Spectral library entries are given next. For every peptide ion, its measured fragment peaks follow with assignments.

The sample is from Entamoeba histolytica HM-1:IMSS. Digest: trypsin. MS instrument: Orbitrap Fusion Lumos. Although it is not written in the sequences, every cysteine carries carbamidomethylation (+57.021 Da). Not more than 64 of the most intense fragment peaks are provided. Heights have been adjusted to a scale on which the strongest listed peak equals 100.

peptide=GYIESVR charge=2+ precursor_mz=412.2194
87.055   4; 87.100   10; 88.039   7; 101.071   4; 102.055   6 immonium E; 110.071   44; 112.087   3 immonium R-17; 114.102   3
115.087   5; 116.071   2; 120.081   27; 128.107   3; 129.102   24; 130.065   4; 130.086   9; 131.118   5
136.076   75 immonium Y; 141.102   3; 143.118   2; 146.060   3; 147.113   18; 155.118   3; 158.092   8 y1-17; 159.092   3
173.128   11; 174.055   5; 175.119   27 y1; 178.134   2; 186.124   3; 187.108   5 internal SV; 193.097   100 a2; 201.124   6
204.134   7; 211.108   2; 215.139   8 internal IE-28; 221.092   23 b2; 221.145   5; 223.155   10; 233.165   3; 238.126   2
243.134   5 internal IE; 244.213   31; 249.160   8; 251.151   4; 274.186   3 y2; 297.157   3; 300.202   8; 302.176   3 y5^2
313.157   3; 314.218   3; 344.194   4 y3-17; 361.220   36 y3; 472.252   8 y4-18; 473.239   3 y4-17; 490.262   83 y4; 518.294   3
519.296   6; 574.308   17; 603.345   90 y5; 622.318   4; 687.393   18; 692.340   4; 709.368   6; 723.367   6
P(correct): 0.99

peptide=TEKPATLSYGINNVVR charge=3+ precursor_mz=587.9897
157.133   7; 169.097   9 internal PA; 171.113   10 internal GI; 173.128   7 internal LS-28; 175.119   25 y1; 185.128   11; 186.124   4 internal NV-28; 187.144   6 internal TL-28
201.124   4 internal LS; 203.103   13 a2; 214.119   3 internal NV; 215.139   4 internal TL; 221.093   4 internal YG; 221.145   4; 223.108   17 internal SY-28; 229.093   5 internal NN
231.098   10 b2; 240.135   4; 244.213   18; 251.103   5 internal SY; 252.134   6 internal PAT-18; 257.161   4 y2-17; 270.145   10 internal PAT; 274.187   9 y2
300.203   10; 301.652   3; 308.124   4 internal SYG; 328.162   5 internal NNV; 373.256   5 y3; 383.229   6 internal PATL; 398.240   4 internal KPAT; 405.722   6 b8-18^2
470.264   7 internal PATLS; 487.299   19 y4; 580.809   4; 584.314   9 y5-17; 598.355   7; 601.341   76 y5; 610.319   11 b6-18; 612.311   11
618.336   5 y11^2; 628.330   14 b6; 676.402   8; 714.426   23 y6; 741.414   13 b7; 747.378   8; 754.419   7 y7-17; 771.446   100 y7
777.449   4; 810.433   12 b8-18; 813.472   4; 814.475   4; 818.439   4; 828.444   14 b8; 846.443   4; 891.495   8
917.482   4 y8-17; 934.510   30 y8; 990.565   5; 1004.516   5 y9-17; 1006.518   4; 1021.541   26 y9; 1030.517   4 b10-18; 1048.531   9 b10
P(correct): 0.99

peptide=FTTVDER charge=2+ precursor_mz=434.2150
98.984   18; 101.071   18; 101.107   3; 102.055   6 immonium E; 110.071   3; 120.081   100 immonium F; 129.102   44; 130.086   24
136.076   51; 147.113   33; 158.092   3 y1-17; 173.128   7; 175.119   17 y1; 176.107   35; 185.092   3; 186.091   4
189.033   5; 201.096   8; 201.123   3; 203.118   3; 210.950   6; 213.123   3; 217.064   5; 221.129   35 a2
221.144   5; 231.113   8 b2-18; 240.134   3; 244.213   18; 245.059   7; 249.123   8 b2; 279.123   4; 288.065   6
292.165   3; 300.203   10; 304.161   57 y2; 310.176   17; 316.096   4; 332.160   4 b3-18; 342.669   18; 361.187   3
371.240   6; 401.149   5; 401.185   7; 402.160   3 y3-17; 419.189   12 y3; 420.225   3; 421.207   3; 425.194   5
429.180   30; 438.235   3; 446.207   13; 518.256   14 y4; 529.244   6; 557.238   53; 575.277   3; 619.304   56 y5
622.356   5; 684.332   7; 692.306   11; 702.342   3 y6-18; 720.292   4; 720.360   24; 730.337   5; 738.313   4
P(correct): 0.99

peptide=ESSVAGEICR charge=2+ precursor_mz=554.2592
126.055   2; 129.102   2; 136.076   8; 141.102   6; 143.118   2 internal VA-28; 155.081   2; 159.113   13 internal SV-28; 166.050   5
171.076   5; 171.113   2 internal VA; 172.108   2; 175.119   14 y1; 181.061   5; 183.076   16; 187.108   4 internal SV; 189.087   8 a2
199.071   9 b2-18; 200.103   28; 217.081   5 b2; 240.098   3 internal AGE-18; 240.134   2 internal SVA-18; 244.213   2; 247.107   2; 250.082   5
256.129   3; 258.108   4 internal AGE; 258.144   2 internal SVA; 259.092   2; 265.119   3; 268.093   7; 286.103   20 b3-18; 286.150   2
293.112   3; 303.177   2; 304.114   6 b3; 318.123   6 y2-17; 321.155   5; 335.150   6 y2; 339.166   11; 357.176   13 internal VAGE
363.166   2; 367.161   7; 374.214   9; 375.187   2 a4; 385.171   10 b4-18; 403.182   2 b4; 422.157   3; 431.206   3 y3-17
448.234   13 y3; 487.299   8; 509.751   4; 516.279   2; 577.275   6 y4; 616.341   14; 634.297   69 y5; 688.310   2 y6-17
705.334   100 y6; 727.372   2; 745.382   21; 804.401   14 y7; 891.433   21 y8; 908.445   55; 978.463   3 y9; 1019.480   4
P(correct): 0.99